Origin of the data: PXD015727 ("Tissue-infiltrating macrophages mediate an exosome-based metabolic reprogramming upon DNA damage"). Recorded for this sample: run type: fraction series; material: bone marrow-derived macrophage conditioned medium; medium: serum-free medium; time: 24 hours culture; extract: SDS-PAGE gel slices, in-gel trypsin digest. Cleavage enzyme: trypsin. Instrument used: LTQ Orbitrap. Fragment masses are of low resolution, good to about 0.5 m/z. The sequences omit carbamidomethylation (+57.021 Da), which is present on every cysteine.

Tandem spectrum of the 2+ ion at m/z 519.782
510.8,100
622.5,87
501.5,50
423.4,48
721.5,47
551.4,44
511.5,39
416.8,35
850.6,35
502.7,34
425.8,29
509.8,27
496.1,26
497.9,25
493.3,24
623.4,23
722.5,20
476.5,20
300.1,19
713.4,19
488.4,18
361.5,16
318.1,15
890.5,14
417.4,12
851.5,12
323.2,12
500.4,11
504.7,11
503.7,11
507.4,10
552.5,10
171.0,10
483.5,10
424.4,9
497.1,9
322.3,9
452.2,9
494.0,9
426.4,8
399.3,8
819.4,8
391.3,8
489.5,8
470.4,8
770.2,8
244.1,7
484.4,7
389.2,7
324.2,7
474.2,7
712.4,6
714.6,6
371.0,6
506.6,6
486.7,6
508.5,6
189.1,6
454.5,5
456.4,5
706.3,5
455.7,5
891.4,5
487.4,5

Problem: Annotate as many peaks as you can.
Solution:
  322.3 y2 +FR
  423.4 y3 +T
  551.4 y4 +K
  622.5 y5 +A
  721.5 y6 +V
  361.5 y6++
  850.6 y7 +E
  425.8 y7++
  476.5 y8++ +T
  189.1 b2 +ST
  318.1 b3 +E
  417.4 b4 +V
  488.4 b5 +A
  399.3 b4-H2O
  470.4 b5-H2O
  510.8 prec-H2O++
  424.4 y3 isotope
  489.5 b5 isotope
  552.5 y4 isotope
  623.4 y5 isotope
  722.5 y6 isotope
  851.5 y7 isotope

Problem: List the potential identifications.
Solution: STEVAKTFR (very high, 99%)

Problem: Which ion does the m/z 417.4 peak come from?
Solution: m/z 417.4, ion b4, the first 4 residues (STEV), charge 1+.

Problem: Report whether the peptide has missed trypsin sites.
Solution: Cleavage did not occur after K6; the total is 1.

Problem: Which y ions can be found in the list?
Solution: y2, y3, y4, y5, y6, y7 and y8.